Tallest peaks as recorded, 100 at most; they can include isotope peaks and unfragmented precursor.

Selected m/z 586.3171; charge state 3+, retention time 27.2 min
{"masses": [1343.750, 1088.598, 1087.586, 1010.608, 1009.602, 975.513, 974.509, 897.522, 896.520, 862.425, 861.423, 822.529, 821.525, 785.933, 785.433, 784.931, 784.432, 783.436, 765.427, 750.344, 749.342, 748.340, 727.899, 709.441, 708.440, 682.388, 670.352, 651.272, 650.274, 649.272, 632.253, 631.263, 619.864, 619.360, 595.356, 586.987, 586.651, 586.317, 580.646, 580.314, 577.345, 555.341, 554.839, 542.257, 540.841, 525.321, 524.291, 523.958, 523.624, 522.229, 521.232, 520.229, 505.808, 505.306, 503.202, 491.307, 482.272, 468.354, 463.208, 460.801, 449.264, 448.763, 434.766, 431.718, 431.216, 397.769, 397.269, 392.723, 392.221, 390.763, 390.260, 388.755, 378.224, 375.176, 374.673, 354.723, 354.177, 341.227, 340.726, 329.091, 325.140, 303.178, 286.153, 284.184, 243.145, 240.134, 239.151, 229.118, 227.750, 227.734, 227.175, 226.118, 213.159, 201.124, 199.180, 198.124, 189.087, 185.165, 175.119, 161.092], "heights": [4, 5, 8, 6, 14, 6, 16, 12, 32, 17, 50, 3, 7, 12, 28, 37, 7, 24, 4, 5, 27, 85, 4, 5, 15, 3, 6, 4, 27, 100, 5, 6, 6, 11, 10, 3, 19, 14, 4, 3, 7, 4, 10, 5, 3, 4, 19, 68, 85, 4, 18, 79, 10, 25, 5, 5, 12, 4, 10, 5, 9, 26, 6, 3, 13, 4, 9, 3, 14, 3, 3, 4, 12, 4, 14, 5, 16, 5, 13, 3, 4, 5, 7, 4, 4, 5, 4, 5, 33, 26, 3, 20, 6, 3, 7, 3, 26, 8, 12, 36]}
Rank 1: TSPQQKLIIVEGC(+57.02)QR (prob. 99%)
Modified residues: carbamidomethylation on C13 | Precursor error: -0.4 ppm | Share of listed intensity explained: 86% | Bonds covered: 12 of 14 | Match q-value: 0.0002
Fragment assignments: y5 649.272, y13^3 523.624, y6 748.340, y4 520.229, y13^3 isotope 523.958, y7 861.423, y13^2 784.931, a2 161.092, b8 896.520, y13^2 isotope 785.433, y5 isotope 650.274, y6 isotope 749.342, b2 189.087, b8^2 448.763, b9^2 505.306, b7 783.436, internal-PQ 226.118, y13^3 2nd isotope 524.291, prec^3 isotope 586.651, y4 isotope 521.232, y7 isotope 862.425, internal-PQQ 354.177, y8 974.509, internal-PQQKLI 708.440, y6^2 374.673, b7^2 392.221, prec^3 586.317, b9 1009.602, y7^2 431.216, b8 isotope 897.522, y1 175.119, internal-PQQK 482.272, y13^2 2nd isotope 785.933, b11^2 619.360, b10^2 554.839, internal-PQQKL 595.356, b9^2 isotope 505.808, y3 463.208, b8^2 isotope 449.264, y9 1087.586, internal-IV-CO 185.165, b7 isotope 784.432, internal-LI-CO 199.180, y2-NH3 286.153, internal-IV 213.159, b9 isotope 1010.608, y5-H2O 631.263, b11^2 isotope 619.864, b6 670.352, y8 isotope 975.513, y6 2nd isotope 750.344, internal-VE 229.118, y9 isotope 1088.598, internal-PQQKLI isotope 709.441, b5 542.257, y4-NH3 503.202, y2 303.178, prec-NH3^3 580.646, y5^2 325.140, y11 1343.750, y6^2 isotope 375.176, b7-H2O 765.427, b10^2 isotope 555.341, y5 2nd isotope 651.272, internal-KLII 468.354, b7^2 isotope 392.723, y7^2 isotope 431.718, internal-LI 227.175, internal-PQ-CO 198.124, prec^3 2nd isotope 586.987, internal-VE-CO 201.124, prec-H2O^3 580.314

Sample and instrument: The protein sample was treated with trypsin for digestion. Note that fragmentation was by HCD.